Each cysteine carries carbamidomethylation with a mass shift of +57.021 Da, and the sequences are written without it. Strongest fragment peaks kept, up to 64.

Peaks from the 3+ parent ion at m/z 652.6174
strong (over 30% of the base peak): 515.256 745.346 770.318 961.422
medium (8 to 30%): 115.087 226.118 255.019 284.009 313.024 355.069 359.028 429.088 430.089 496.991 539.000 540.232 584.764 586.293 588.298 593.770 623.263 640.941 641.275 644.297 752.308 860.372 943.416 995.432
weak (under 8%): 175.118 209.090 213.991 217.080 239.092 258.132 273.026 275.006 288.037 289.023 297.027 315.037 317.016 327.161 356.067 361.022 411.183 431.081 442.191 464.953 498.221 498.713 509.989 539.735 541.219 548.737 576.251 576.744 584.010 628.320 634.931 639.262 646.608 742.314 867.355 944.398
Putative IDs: {"PPSEETEPQTDTEPNER": "high, 99%"}
Error: -4.5 ppm
Cleavages seen: 10 of 16
From protein: Thioredoxin domain-containing protein 3 (NME8, Q8N427)
Position in protein: 235-251
Protein's organism: Homo sapiens
Peaks accounted for: y1+ +R at 175.118 | y4+ +PNE at 515.256 | y4++ at 258.132 | y5+ +E at 644.297 | y6+ +T at 745.346 | y7+ +D at 860.372 | y8+ +T at 961.422 | y10++ +PQ at 593.770 | b4+ at 411.183 | b5+ +E at 540.232 | b6+ +T at 641.275 | b7+ +E at 770.318 | b9+ +PQ at 995.432 | y4-NH3+ at 498.221 | y8-H2O+ at 943.416 | y8-NH3+ at 944.398 | y10-H2O++ at 584.764 | b6-H2O+ at 623.263 | b7-H2O+ at 752.308 | prec-H2O+++ at 646.608 | SE internal at 217.080 | PQ internal at 226.118 | PQTD internal at 442.191

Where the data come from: The sample comes from Homo sapiens. Fragmentation method: HCD.